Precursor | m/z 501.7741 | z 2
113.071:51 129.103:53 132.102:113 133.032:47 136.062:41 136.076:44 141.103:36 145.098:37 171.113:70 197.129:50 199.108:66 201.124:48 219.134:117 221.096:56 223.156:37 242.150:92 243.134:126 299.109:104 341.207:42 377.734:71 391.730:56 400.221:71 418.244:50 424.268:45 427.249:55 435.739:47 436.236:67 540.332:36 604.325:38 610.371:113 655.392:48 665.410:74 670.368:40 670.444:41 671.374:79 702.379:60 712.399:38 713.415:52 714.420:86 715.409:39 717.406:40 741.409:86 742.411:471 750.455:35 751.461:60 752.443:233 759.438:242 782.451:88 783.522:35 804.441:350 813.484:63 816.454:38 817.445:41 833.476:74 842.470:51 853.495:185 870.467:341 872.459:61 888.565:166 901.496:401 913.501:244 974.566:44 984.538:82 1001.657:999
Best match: TPSIRNLAM
Est. probability: 0.99
Formula: C42H75N13O13S; Error: +0.8 ppm; Explained intensity: 21%; Taxon: Homo sapiens; Residues the ladder does not order: R5-L7
Explained peaks: 171.113 a2, 199.108 b2, 221.096 y2, 391.730 b7++, 418.244 b8-H2O++, 427.249 b8++, 604.325 y5, 717.406 y6, 782.451 b7, 804.441 y7, 853.495 b8, 901.496 y8

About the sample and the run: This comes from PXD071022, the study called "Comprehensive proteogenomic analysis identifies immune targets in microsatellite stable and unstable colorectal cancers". The sample analysed here came from Homo sapiens. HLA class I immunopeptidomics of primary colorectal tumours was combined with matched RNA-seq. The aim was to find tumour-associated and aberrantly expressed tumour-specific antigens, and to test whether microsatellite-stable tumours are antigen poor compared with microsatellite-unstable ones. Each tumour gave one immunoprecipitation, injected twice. The sample: material: primary tumor tissue (colon); clinical group: colorectal adenocarcinoma; extract: HLA class I peptides (W6/32 immunoprecipitation). These are peptides measured without any protease digest. The instrument was Orbitrap Ascend.